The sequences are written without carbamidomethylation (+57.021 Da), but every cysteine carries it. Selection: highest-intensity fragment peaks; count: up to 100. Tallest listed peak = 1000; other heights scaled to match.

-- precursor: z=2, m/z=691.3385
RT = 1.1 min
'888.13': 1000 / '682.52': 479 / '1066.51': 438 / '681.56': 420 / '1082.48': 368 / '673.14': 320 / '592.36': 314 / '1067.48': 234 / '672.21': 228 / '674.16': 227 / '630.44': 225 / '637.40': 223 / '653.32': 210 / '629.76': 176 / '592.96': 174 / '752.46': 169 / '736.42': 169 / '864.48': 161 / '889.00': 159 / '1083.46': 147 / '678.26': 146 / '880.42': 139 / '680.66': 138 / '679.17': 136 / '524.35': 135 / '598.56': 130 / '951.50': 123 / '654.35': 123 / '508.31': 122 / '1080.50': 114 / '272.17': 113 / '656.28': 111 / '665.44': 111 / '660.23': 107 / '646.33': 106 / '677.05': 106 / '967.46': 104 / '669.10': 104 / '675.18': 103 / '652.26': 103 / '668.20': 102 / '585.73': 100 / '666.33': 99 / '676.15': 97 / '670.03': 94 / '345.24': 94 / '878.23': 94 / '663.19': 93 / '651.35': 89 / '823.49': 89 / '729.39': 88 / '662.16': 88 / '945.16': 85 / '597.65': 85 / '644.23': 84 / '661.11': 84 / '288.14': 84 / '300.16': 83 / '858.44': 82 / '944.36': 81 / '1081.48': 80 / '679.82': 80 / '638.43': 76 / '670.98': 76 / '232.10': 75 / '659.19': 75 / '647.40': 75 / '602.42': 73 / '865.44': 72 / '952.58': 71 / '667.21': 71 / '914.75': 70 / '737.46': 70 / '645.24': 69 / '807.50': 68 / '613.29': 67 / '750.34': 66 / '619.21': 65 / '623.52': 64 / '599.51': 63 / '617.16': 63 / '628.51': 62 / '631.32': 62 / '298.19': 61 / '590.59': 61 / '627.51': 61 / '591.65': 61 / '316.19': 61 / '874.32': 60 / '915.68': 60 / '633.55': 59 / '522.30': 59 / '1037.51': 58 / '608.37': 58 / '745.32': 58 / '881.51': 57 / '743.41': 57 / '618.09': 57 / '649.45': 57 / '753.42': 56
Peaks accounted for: y2 +GR (232.10), y3 +L (345.24), y4 +Y (508.31), y5 +E (637.40), y6 +V (736.42), y7 +A (807.50), y8 +G (864.48), y9 +S (951.50), y10 +D (1066.51), b2 +W[Oxidation]L (316.19), b6 (646.33), b7 +V (745.32), b8 +E (874.32), b9 +Y (1037.51), b2-H2O (298.19), a2 (288.14), precursor-H2O²⁺ (682.52), y5 isotope (638.43), y6 isotope (737.46), y8 isotope (865.44), y9 isotope (952.58), y10 isotope (1067.48)
First choice: W[Oxidation]LDSGAVEYLGR
Conf.: favoured, 70%
Other possibilities: anything else (outside chance, 30%)

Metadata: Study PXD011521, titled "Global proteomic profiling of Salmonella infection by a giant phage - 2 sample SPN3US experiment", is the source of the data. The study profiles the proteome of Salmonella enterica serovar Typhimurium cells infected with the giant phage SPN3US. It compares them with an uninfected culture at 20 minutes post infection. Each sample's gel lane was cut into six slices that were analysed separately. Proteolytic enzyme: trypsin. Note that the instrument was LTQ Orbitrap Velos. Expect fragment mass errors of up to 0.5 m/z.